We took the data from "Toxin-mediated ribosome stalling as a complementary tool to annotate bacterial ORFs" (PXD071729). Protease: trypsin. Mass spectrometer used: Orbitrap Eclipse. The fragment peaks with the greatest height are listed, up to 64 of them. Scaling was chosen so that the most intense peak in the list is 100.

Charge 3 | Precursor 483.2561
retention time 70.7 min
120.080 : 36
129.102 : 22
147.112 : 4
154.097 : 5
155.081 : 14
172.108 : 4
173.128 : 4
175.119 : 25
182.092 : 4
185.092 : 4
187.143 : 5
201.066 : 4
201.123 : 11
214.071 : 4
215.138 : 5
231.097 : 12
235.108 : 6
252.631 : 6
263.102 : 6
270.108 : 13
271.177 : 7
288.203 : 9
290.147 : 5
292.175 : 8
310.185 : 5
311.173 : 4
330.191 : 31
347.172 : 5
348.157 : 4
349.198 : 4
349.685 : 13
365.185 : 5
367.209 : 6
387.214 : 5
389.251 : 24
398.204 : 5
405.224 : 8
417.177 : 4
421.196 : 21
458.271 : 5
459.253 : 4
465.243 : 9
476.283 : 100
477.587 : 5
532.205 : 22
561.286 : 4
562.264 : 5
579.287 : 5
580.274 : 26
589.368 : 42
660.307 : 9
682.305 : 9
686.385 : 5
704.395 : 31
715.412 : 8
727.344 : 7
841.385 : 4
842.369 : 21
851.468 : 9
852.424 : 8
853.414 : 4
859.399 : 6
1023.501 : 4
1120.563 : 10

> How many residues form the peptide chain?
It has 13 residues.

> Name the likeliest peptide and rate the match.
QAKPGDFDLSTLR
Estimated confidence: 0.99
Other candidates: none close

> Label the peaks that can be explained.
Imm-F 120.080
PG internal 155.081
a2+ 172.108
LS-CO internal 173.128
y1+ 175.119
b2-H2O+ 182.092
TL-CO internal 187.143
LS internal 201.123
TL internal 215.138
DF-CO internal 235.108
DF internal 263.102
PGD internal 270.108
y2-NH3+ 271.177
y2+ 288.203
b6-H2O++ 290.147
b3-H2O+ 310.185
b3-NH3+ 311.173
y3+ 389.251
KPGD internal 398.204
PGDF internal 417.177
b8-H2O++ 421.196
y4-H2O+ 458.271
y4-NH3+ 459.253
b5-NH3+ 465.243
y4+ 476.283
PGDFD internal 532.205
b6-H2O+ 579.287
b6-NH3+ 580.274
y5+ 589.368
y6-H2O+ 686.385
y6+ 704.395
b7-NH3+ 727.344
b8-H2O+ 841.385
b8-NH3+ 842.369
y7+ 851.468
b8+ 859.399
y10+ 1120.563

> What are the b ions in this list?
b8.

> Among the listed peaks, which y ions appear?
y1, y2, y3, y4, y5, y6, y7 and y10.

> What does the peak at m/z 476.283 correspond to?
At m/z 476.283: y4+, corresponding to the last 4 residues (STLR), charge 1+.